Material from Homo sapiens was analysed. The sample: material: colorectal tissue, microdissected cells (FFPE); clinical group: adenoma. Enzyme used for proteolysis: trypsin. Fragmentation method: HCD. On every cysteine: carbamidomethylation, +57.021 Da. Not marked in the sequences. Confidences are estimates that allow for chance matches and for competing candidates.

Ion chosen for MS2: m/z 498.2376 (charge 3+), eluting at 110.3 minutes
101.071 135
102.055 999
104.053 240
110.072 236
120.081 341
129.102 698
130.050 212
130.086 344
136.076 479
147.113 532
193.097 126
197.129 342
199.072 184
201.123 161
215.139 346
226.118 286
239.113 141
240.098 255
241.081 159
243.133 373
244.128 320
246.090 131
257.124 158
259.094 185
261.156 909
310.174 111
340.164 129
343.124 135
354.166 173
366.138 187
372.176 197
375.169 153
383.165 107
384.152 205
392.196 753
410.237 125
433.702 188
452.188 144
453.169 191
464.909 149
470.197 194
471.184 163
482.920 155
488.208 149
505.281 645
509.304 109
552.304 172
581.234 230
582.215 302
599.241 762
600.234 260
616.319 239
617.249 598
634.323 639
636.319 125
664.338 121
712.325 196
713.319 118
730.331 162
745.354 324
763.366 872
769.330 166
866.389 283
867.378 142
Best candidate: QQSGSELEELMNK - 0.99
PTMs: none
Error: +2.3 ppm
Matched intensity: 67%
Backbone bonds with an ion: 9 of 12
From protein: Epidermal growth factor receptor kinase substrate 8-like protein 2 (EPS8L2, Q9H6S3)
Taxon: Homo sapiens
Measured neutral mass: 1491.691 Da
Order not fixed by the main ion series: S3-S5
Ion assignments: 147.113 y_1, 261.156 y_2, 392.196 y_3, 505.281 y_4, 634.323 y_5, 763.366 y_6, 257.124 b_2, 488.208 b_5, 617.249 b_6, 730.331 b_7, 129.102 y_1-H2O, 130.086 y_1-NH3, 244.128 y_2-NH3, 375.169 y_3-NH3, 745.354 y_6-H2O, 239.113 b_2-H2O, 240.098 b_2-NH3, 383.165 b_4-H2O, 384.152 b_4-NH3, 470.197 b_5-H2O, 471.184 b_5-NH3, 599.241 b_6-H2O, 712.325 b_7-H2O, 101.071 a_1, 215.139 int. EL-CO, 241.081 int. EE-H2O, 243.133 int. EL, 246.090 int. MN, 259.094 int. EE, 354.166 int. ELE-H2O, 372.176 int. ELE, 102.055 E immonium, 104.053 M immonium